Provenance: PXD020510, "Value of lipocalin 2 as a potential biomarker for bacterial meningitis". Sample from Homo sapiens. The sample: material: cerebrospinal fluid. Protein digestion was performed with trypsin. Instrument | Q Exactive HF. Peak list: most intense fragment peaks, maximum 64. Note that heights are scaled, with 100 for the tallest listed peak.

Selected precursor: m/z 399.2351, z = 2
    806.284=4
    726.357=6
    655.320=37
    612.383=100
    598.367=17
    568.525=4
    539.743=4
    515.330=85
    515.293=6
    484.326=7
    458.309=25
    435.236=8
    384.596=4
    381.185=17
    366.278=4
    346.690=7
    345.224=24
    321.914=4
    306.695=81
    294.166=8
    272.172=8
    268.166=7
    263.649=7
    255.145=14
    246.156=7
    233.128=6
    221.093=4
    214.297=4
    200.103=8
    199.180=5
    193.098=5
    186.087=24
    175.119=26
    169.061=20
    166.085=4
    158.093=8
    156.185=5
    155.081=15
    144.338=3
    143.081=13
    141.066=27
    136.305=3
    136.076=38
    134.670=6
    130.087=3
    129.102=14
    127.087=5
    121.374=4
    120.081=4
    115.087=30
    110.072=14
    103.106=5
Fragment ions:
175.119: y1
246.156: y2
345.224: y3
458.309: y4
515.330: y5
612.383: y6
306.695: y6^2
186.087: b2
169.061: b2-NH3
435.236: b5-H2O
158.093: a2
255.145: a3
127.087: internal-PG-CO
155.081: internal-PG
268.166: internal-PGL
Sequence: ANPGLVAR, near certain, 99%
Monoisotopic mass: 796.4555 Da
Share of listed intensity explained: 56%
Cleavages seen: 6 of 7
Protein match: Lipopolysaccharide-binding protein (LBP, P18428)
Location: 26-33
Taxon: Homo sapiens